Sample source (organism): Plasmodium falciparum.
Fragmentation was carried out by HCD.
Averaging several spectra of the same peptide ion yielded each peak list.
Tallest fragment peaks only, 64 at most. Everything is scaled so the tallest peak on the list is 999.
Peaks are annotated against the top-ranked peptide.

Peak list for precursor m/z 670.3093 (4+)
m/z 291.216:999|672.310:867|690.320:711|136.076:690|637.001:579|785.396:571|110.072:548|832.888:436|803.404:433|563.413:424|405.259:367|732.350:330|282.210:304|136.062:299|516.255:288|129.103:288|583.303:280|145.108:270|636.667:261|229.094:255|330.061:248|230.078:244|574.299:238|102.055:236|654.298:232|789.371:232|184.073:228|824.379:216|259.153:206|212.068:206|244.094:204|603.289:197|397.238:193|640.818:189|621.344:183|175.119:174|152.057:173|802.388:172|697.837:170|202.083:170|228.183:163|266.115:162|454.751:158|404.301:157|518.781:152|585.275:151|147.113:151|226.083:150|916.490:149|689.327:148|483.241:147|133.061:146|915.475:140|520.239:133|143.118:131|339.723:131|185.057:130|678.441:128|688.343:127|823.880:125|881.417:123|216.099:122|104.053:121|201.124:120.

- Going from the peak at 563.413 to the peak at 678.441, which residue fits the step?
  Measured gap 115.028 versus residue mass 115.027: a match to aspartate (D).

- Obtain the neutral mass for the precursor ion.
  Mass (neutral) 2677.208 Da, computed as (m/z − 1.00728) × 4.

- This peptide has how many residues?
  Its length is 19 residues.

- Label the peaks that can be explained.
  - 291.216: y1 +K[+144.1021]
- 563.413: y2 +K[+144.1021]
- 282.210: y2²⁺
- 678.441: y3 +D
- 339.723: y3²⁺
- 397.238: y4²⁺ +D
- 454.751: y5²⁺ +D
- 518.781: y6²⁺ +Q
- 583.303: y7²⁺ +E
- 640.818: y8²⁺ +D
- 697.837: y9²⁺ +N
- 259.153: b1 +[+144.1021]-N
- 516.255: b3 +QE
- 603.289: b4 +S
- 690.320: b5 +S
- 803.404: b6 +I
- 916.490: b7 +L
- 574.299: y7-H2O²⁺
- 689.327: y9-NH3²⁺
- 732.350: y10-H3PO4²⁺
- 789.371: y11-H3PO4²⁺
- 832.888: y12-H3PO4²⁺
- 585.275: b4-H2O
- 672.310: b5-H2O
- 785.396: b6-H2O
- 184.073: int SN-H2O
- 201.124: int SI
- 202.083: int SN
- 216.099: int QD-CO
- 230.078: int ND
- 244.094: int QD
- 102.055: immonium E
- 145.108: whole tag

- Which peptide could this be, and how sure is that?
  [+144.1021]-NQESSILSNS[+79.9663]NDEQDDDK[+144.1021]K[+144.1021]
Confidence in the match: fairly confident
Lower-ranked matches: [+144.1021]-NQESSILS[+79.9663]NSNDEQDDDK[+144.1021]K[+144.1021], doubtful
The fragments leave the site open.

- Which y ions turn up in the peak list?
  y1, y2, y3, y4, y5, y6, y7, y8 and y9.

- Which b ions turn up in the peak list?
  b1, b3, b4, b5, b6 and b7.